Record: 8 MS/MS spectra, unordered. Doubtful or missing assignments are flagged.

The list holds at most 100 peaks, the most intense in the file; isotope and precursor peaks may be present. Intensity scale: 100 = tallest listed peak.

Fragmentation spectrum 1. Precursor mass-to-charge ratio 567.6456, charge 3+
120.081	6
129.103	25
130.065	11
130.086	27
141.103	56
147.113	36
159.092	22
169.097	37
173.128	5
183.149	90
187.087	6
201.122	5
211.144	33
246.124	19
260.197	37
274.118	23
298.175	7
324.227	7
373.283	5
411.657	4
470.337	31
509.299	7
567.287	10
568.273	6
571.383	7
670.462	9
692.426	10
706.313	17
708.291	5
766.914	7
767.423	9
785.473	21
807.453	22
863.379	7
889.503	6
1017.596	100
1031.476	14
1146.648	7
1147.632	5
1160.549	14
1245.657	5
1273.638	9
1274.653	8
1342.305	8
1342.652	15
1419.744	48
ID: APISWEPIDVTPILK and a sodium ion in place of a proton (+21.982 Da), position not fixed by the fragments (90%)
Assignments:
ion	m/z
y1-H2O	129.103
y1-NH3	130.086
a2	141.103
y1	147.113
W immonium	159.092
b2	169.097
int(IS-CO)	173.128
int(PI-CO)	183.149
int(IS)	201.122
int(PI)	211.144
int(SW-CO)	246.124
y2	260.197
int(SW)	274.118
int(PIS)	298.175
int(PIL)	324.227
y3	373.283
y4	470.337
y9(2+)	509.299
y5	571.383
y6	670.462
y13(2+)	766.914
y7	807.453
y9	1017.596
b9	1031.476
y10	1146.648
y12	1419.744

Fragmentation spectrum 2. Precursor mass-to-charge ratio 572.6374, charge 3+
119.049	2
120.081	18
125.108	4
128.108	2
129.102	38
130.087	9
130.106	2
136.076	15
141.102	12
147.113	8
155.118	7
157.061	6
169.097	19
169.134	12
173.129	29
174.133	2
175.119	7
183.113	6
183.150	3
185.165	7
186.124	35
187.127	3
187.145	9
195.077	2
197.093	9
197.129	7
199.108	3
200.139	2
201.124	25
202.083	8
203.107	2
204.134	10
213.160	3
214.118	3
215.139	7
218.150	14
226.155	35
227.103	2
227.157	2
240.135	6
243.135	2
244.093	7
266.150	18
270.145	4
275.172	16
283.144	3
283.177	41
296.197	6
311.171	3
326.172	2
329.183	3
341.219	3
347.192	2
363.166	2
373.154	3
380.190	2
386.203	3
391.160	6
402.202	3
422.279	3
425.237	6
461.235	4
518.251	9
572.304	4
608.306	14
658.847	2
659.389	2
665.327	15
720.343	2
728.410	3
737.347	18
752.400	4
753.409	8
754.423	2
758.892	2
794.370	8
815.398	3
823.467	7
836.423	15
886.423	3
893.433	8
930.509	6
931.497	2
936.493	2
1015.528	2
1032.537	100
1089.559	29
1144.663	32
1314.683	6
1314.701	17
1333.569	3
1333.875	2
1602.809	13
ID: LSSNPKPVVE(+57.02)FNEAK (45%) / LSSNPK(+57.02)PVVEFNEAK (25%)
Assignments for the leading candidate:
ion	m/z
F immonium	120.081
y1-H2O	129.102
y1-NH3	130.087
y1-H2O M+1	130.106
y1	147.113
a2	173.129
a2 M+1	174.133
b2-H2O	183.113
y2-H2O	200.139
b2	201.124
y2	218.150
b3-H2O	270.145
int(PVV)	296.197
y3-H2O	329.183
y3	347.192
int(FNE-H2O)	373.154
int(FNE)	391.160
b4	402.202
int(PKPV)	422.279
y4	461.235
y5	608.306
y6	794.370
b8	823.467
y7	893.433
y9	1089.559
y11	1314.701
y14	1602.809

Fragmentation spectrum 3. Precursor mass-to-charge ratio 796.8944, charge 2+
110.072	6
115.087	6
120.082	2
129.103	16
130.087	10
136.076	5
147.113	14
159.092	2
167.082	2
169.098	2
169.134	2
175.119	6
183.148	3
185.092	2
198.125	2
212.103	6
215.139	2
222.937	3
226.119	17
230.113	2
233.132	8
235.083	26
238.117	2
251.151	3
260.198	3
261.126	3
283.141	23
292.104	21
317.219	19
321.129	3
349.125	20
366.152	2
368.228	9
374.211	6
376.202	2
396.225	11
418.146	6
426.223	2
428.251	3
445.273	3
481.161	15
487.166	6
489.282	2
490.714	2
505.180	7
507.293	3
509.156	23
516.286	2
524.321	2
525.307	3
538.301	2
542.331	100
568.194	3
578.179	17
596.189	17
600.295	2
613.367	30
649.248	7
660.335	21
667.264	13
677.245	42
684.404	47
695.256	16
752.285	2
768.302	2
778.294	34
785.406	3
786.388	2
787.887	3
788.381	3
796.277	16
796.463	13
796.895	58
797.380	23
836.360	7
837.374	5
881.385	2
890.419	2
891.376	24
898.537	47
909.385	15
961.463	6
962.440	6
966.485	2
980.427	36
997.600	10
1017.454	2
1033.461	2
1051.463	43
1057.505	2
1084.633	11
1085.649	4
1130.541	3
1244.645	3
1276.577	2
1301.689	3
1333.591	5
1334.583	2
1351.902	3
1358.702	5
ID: HN(-17.03)GGC(+57.02)SVTIAAPQGLK (75%)
Assignments:
ion	m/z
H immonium	110.072
y1-H2O	129.103
y1-NH3	130.087
y1	147.113
int(AP)	169.098
int(PQ-CO)	198.125
int(TI)	215.139
int(PQ)	226.119
b2	235.083
y2	260.198
int(PQG)	283.141
b3	292.104
y3	317.219
a4	321.129
b4	349.125
int(PQGL)	396.225
y4-NH3	428.251
y4	445.273
a5	481.161
b10(2+)	490.714
b5	509.156
y5-NH3	525.307
y5	542.331
a6	568.194
b6-H2O	578.179
b6	596.189
y6	613.367
a7	667.264
b7-H2O	677.245
y7	684.404
b7	695.256
b8-H2O	778.294
parent-H2O(2+)	787.887
parent(2+)	796.895
b9-H2O	891.376
y9	898.537
b9	909.385
b10	980.427
y10	997.600
b11-H2O	1033.461
b11	1051.463
y11	1084.633
b13	1276.577
y13	1301.689
b14	1333.591
b14 M+1	1334.583
y14	1358.702

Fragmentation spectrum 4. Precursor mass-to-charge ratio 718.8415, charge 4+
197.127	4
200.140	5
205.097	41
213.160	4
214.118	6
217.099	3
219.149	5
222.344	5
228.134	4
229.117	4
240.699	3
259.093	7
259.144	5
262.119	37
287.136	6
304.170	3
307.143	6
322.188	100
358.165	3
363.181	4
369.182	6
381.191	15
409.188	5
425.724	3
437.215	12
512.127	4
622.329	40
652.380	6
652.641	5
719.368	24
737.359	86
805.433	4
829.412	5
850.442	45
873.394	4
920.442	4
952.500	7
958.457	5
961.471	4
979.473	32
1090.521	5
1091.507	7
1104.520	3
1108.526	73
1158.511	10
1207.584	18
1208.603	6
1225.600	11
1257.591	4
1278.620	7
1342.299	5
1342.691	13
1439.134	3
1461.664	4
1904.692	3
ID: GFGFVNFTTHEAASQAVEELN(+0.98)GKDFR (90%)
Bonds covered: 12 of 25
Residues the ladder does not order: G1-F2, V5-H10, E11-Q15, V17-E18, G22-K23, F25-R26
Assignments:
ion	m/z
b2	205.097
int(VN)	214.118
int(VE)	229.117
int(EE)	259.093
b3	262.119
int(ASQ)	287.136
y2	322.188
y6(2+)	369.182
a4	381.191
b4	409.188
y7(2+)	425.724
y3	437.215
y5	622.329
y6	737.359
y7	850.442
y8-H2O	961.471
y8	979.473
b10-H2O	1090.521
b10-NH3	1091.507
b10	1108.526
y10	1207.584
y11	1278.620

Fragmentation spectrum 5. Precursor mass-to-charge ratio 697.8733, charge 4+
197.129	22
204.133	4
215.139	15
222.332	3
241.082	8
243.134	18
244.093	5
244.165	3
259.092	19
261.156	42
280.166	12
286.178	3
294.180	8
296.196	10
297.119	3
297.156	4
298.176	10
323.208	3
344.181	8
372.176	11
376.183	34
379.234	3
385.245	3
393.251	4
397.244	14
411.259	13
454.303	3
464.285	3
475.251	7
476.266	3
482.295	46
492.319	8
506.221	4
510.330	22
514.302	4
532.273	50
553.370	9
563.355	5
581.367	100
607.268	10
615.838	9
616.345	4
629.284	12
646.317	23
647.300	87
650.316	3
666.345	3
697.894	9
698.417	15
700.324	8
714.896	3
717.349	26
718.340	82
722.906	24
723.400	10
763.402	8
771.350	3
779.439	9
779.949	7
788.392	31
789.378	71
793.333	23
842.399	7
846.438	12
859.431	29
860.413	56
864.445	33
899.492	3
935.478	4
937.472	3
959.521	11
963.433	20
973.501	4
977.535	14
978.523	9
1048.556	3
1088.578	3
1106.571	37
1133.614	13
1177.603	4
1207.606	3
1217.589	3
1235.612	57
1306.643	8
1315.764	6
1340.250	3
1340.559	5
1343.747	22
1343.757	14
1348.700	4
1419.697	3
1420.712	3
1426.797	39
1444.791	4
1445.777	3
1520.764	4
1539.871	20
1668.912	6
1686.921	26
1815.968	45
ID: VPVTLAPPKDDPITLEELAAAN(+0.98)GVDGGK (98%)
Bonds covered: 21 of 27
Residues the ladder does not order: V1-P2, P7-D11, G27-K28
Assignments:
ion	m/z
b2	197.129
y2	204.133
int(TL)	215.139
int(EE-H2O)	241.082
int(LE)	243.134
int(AN(+0.98)G)	244.093
int(EE)	259.092
y3	261.156
int(PVT-H2O)	280.166
int(TLA)	286.178
b3	296.196
int(PVT)	298.176
int(PPK)	323.208
int(TLE)	344.181
int(LEE)	372.176
y4	376.183
b4-H2O	379.234
int(VTLA)	385.245
b4	397.244
int(PVTL)	411.259
y5	475.251
int(PVTLA)	482.295
b5-H2O	492.319
b5	510.330
y6	532.273
a6	553.370
b6-H2O	563.355
b6	581.367
b12(2+)	615.838
b12(2+) M+1	616.345
y7-H2O	629.284
y7	647.300
int(PPKDDP)	650.316
int(PKDDPI)	666.345
y8-H2O	700.324
y8	718.340
b14(2+)	722.906
b15(2+)	779.439
y9	789.378
y10-H2O	842.399
y10	860.413
b17-H2O(2+)	899.492
y11	973.501
b11	1133.614
a13	1315.764
b13	1343.757
b14-H2O	1426.797
b14	1444.791
b15-H2O	1539.871
b16-H2O	1668.912
b16	1686.921
b17	1815.968

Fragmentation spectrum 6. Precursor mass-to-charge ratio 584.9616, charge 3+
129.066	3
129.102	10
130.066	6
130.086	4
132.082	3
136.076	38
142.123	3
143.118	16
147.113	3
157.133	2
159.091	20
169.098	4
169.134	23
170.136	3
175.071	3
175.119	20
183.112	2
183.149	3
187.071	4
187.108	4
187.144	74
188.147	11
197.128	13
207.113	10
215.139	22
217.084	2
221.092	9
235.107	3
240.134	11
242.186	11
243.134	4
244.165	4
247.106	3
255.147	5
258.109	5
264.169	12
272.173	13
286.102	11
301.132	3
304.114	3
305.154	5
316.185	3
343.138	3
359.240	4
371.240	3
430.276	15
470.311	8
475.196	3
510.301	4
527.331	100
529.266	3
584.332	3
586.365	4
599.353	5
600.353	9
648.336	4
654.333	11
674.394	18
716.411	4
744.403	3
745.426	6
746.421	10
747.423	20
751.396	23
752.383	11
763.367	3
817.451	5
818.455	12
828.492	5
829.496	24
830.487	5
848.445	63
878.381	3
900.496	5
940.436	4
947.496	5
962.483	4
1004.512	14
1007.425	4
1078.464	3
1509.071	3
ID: AYKDAVDDEAFPAALR isolated at M+1 (99%)
Bonds covered: 10 of 15
Residues the ladder does not order: A1-Y2, K3-V6, A14-L15
Assignments:
ion	m/z
Y immonium	136.076
y1	175.119
a2	207.113
b2	235.107
int(PAA)	240.134
y5(2+)	264.169
y3	359.240
y4	430.276
y5-NH3	510.301
y5	527.331
b6	648.336
y6	674.394
y7	745.426
b7	763.367
b8	878.381
b9	1007.425
b10	1078.464

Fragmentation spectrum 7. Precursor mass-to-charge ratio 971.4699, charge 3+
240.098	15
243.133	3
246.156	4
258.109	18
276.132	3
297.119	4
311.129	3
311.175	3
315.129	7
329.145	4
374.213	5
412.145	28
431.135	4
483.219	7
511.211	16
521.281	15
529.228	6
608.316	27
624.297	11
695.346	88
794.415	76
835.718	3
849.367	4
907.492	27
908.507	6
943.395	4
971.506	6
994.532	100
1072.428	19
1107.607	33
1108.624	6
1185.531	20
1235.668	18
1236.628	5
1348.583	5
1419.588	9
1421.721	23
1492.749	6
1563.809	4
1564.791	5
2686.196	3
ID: EQGDVIDADELYAAGEQLSLVSSFQAR isolated at M+1 (99%)
Bonds covered: 19 of 26
Residues the ladder does not order: E1-Q2, D4-V5, I6-D9, G15-E16, A26-R27
Assignments:
ion	m/z
b2-H2O	240.098
int(EL)	243.133
y2	246.156
b2	258.109
int(FQ)	276.132
b3-H2O	297.119
b3	315.129
int(AAGE)	329.145
y3	374.213
b4-H2O	412.145
b5-H2O	511.211
y4	521.281
b5	529.228
y5	608.316
b6-H2O	624.297
y6	695.346
y7	794.415
y8	907.492
b9	943.395
y9	994.532
b10	1072.428
y10	1107.607
b11	1185.531
y11	1235.668
b12	1348.583
y13	1421.721
y14	1492.749
y15	1563.809

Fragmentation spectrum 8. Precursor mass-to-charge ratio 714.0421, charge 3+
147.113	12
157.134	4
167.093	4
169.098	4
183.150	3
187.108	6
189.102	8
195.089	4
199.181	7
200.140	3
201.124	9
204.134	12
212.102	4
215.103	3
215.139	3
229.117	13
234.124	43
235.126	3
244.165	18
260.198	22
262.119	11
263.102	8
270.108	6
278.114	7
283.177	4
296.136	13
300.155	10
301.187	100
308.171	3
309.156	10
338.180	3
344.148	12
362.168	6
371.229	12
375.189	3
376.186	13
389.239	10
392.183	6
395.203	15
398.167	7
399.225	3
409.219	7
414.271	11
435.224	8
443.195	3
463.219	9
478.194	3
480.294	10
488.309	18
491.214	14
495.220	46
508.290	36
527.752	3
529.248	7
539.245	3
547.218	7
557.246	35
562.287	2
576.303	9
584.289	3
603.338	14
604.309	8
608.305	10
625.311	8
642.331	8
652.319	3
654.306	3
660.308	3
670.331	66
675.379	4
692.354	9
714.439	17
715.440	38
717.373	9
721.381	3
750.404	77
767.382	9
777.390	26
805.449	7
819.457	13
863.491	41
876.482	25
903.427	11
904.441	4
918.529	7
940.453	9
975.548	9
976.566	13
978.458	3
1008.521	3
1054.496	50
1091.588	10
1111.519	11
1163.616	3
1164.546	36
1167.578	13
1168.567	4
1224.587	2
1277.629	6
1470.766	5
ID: (+57.02)-GFTGHIPPNADLIFDVELK (75%)
Assignments:
ion	m/z
y1	147.113
a2	234.124
a2 M+1	235.126
y2	260.198
b2	262.119
int(TGH)	296.136
int(ADL)	300.155
int(GHI)	308.171
int(PPN)	309.156
int(DVE)	344.148
int(FDV)	362.168
y3-H2O	371.229
b7-H2O(2+)	375.189
int(IFD)	376.186
y3	389.239
int(PNAD)	398.167
int(TGHI)	409.219
y4	488.309
int(FDVE)	491.214
int(PPNAD)	495.220
a5	529.248
b5	557.246
y5	603.338
int(PPNADL)	608.305
b6-H2O	652.319
b6	670.331
y6	750.404
b7	767.382
y7	863.491
y8	976.566
b11	1164.546
b12	1277.629

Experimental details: This one is from Verticillium dahliae JR2. Mycelium grown 72 h in potato dextrose medium; lysate GFP-Trap pull-down, glycine elution, chloroform-methanol precipitation, RapiGest, trypsin digestion, StageTip cleanup; nanoLC on PepMap C18 50 cm column, Q Exactive HF, HCD, label-free quantification. Protease for the digest: trypsin. Acquisition was done on Q Exactive HF. The software merged each recognised isotope cluster into one peak at charge 1.